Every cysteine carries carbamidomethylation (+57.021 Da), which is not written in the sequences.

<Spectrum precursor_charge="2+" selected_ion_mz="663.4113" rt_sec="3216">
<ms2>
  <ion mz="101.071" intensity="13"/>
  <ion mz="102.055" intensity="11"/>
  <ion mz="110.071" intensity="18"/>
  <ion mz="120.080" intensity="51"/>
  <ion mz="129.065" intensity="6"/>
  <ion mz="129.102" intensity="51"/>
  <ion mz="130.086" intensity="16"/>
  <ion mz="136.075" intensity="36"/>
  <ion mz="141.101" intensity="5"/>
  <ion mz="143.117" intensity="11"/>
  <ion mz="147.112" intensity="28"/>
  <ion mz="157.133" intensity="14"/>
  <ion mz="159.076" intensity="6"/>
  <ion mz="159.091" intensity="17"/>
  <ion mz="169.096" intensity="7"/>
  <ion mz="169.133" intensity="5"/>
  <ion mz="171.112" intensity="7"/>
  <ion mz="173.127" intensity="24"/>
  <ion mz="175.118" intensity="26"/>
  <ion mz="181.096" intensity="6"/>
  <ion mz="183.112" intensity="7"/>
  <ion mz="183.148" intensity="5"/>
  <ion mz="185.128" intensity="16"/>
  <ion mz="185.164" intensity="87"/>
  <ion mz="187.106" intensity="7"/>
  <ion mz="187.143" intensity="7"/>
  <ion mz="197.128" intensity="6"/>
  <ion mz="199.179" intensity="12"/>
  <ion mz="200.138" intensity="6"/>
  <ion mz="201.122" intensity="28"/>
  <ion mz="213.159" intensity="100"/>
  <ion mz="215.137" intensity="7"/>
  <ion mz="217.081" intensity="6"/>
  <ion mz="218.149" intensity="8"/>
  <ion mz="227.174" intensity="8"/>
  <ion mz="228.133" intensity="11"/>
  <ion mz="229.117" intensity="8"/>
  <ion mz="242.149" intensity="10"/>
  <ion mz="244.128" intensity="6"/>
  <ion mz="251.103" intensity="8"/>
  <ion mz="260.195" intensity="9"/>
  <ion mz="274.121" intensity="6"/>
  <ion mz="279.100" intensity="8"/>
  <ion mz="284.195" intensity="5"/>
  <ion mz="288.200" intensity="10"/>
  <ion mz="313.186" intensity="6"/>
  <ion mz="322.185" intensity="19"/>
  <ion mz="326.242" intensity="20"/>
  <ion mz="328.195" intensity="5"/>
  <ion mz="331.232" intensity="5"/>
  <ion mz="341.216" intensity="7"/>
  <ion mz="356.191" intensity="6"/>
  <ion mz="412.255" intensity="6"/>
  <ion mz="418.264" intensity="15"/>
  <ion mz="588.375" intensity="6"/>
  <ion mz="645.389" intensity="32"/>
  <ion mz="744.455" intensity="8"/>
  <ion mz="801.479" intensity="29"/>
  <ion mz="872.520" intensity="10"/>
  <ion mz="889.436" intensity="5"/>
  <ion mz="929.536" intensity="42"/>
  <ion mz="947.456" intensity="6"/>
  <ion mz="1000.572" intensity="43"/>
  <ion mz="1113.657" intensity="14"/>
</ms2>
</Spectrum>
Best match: VLIAGAGVGGLSLAK
Confidence: high
Other candidates: n/a
PTMs: none; Elemental formula: C60H108N16O17; Monoisotopic mass: 1324.8078 Da; Precursor error: +0.2 ppm; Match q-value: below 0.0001; Protein match: Zeaxanthin epoxidase (ZEP3, B7FUR7); Taxon: Phaeodactylum tricornutum; Neutral mass: 1324.808 Da; Residues the ladder does not order: V1-L2, G9-L11
Fragment matches:
mz,ion
101.071,internal-AG-CO
129.065,internal-AG
129.102,y1-H2O
130.086,y1-NH3
143.117,internal-GL-CO
147.112,y1
157.133,internal-IA-CO
171.112,internal-GL
185.128,internal-IA
185.164,a2
199.179,internal-LI-CO
200.138,y2-H2O
201.122,y2-NH3
213.159,b2
218.149,y2
227.174,internal-LI
228.133,internal-AGV
242.149,internal-IAG
313.186,internal-IAGA
326.242,b3
331.232,y3
418.264,y4
645.389,y7
744.455,y8
801.479,y9
872.520,y10
929.536,y11
1000.572,y12
1113.657,y13

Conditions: The sample was prepared from Phaeodactylum tricornutum. Recorded for this sample: material: cells. Peptides were produced with trypsin as the protease. Analysis was carried out on Q Exactive Plus.